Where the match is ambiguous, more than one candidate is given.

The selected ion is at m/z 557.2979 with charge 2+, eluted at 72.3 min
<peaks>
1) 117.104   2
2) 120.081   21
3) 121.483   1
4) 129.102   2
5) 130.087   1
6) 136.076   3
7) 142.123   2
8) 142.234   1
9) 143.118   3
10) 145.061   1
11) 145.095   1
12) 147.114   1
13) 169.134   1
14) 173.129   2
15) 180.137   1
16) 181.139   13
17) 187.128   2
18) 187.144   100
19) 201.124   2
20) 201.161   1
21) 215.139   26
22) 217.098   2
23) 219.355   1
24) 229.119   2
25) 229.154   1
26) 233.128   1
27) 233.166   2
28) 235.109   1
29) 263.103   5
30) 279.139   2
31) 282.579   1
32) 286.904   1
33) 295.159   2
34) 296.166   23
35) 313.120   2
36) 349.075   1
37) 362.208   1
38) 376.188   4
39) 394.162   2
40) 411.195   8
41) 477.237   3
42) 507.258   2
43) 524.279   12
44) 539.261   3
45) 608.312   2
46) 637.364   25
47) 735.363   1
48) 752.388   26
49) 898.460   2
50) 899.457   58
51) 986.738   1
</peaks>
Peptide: TLFDILDDR(+6)
Assignment confidence: firm
Could also be: none
Modifications: a heavy SILAC label on R9; Formula: C43[13C]6H78N12O17; Theoretical neutral mass: 1112.5809 Da; Intensity explained: 88%; Cleavages seen: 7 of 8; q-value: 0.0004; Protein match: Suppressor APC domain-containing protein 2 (SAPCD2, Q86UD0); Protein positions: 34-42; Organism: Homo sapiens; Neutral mass: 1112.581 Da; Order not shown by the fragments: T1-L2
Peak annotations:
  187.144 a2+
  899.457 y7+
  215.139 b2+
  752.388 y6+
  637.364 y5+
  296.166 y2+
  120.081 immonium F
  181.139 y1+
  524.279 y4+
  411.195 y3+
  263.103 int. FD
  376.188 int. LFD
  477.237 b4+
  394.162 y3-NH3+
  279.139 y2-NH3+
  229.119 int. DI
  507.258 y4-NH3+
  201.124 int. DI-CO
  235.109 int. FD-CO
  362.208 b3+
  735.363 y6-NH3+

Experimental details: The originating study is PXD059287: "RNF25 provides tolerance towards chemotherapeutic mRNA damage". The sample is from Homo sapiens. Recorded for this sample: strain: HAP1; material: cells; dose: 5 µM; time: 4 hours; extract: diGly (ubiquitin remnant) peptide enrichment. Proteolysis: trypsin. The measurements used Q Exactive Plus as the mass spectrometer and HCD for fragmentation.